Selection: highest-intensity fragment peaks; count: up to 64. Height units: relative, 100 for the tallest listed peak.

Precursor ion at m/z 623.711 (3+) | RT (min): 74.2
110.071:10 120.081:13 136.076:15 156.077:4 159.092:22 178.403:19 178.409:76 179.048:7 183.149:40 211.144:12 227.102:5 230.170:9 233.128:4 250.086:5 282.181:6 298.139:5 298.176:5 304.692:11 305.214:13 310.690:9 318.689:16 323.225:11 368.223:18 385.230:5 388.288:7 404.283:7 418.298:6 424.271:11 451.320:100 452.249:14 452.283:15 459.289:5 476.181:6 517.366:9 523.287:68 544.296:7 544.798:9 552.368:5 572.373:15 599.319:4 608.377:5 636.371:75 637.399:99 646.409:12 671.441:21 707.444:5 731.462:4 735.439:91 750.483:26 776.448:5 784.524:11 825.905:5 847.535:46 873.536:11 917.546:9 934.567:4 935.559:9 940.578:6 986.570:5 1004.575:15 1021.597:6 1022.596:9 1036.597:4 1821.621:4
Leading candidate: (tmtpro)-M(ox)ALVLSSPLWK(tmtpro) [0.99]
Modified residues: a TMTpro tag on the N-terminus, oxidation on M1 and a TMTpro tag on K11
Elemental formula: C75[13C]14H147N15[15N]4O21S
Monoisotopic mass: 1868.1091 Da
Bonds covered: 10 of 10
Organism: Homo sapiens
Stretches of unproven order: none
Fragment ions: y1 (451.320) | y2 (637.399) | b4 (735.439) | b3 (636.371) | b2 (523.287) | y4 (847.535) | int PL-CO (183.149) | y3 (750.483) | W immonium (159.092) | b4-CH4SO (671.441) | b3-CH4SO (572.373) | b7-H2O (1004.575) | b1 (452.249) | intact tag (305.214) | int PL (211.144) | b5-CH4SO (784.524) | y4++ (424.271) | b6-H2O (917.546) | b6 (935.559) | b7 (1022.596) | y2-NH3++ (310.690) | y6 (1021.597) | a3 (608.377) | b2-CH4SO (459.289) | int SPL (298.176) | a4 (707.444) | y5 (934.567)

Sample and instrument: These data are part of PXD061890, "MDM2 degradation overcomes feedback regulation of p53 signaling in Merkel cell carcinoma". The sample was taken from Homo sapiens. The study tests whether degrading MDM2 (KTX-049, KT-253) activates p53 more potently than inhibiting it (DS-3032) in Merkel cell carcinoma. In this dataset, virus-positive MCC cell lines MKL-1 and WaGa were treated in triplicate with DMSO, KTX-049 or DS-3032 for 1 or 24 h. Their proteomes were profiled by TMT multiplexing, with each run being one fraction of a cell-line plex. Digestion was done with trypsin. Instrument and fragmentation method: Orbitrap Fusion Lumos, HCD.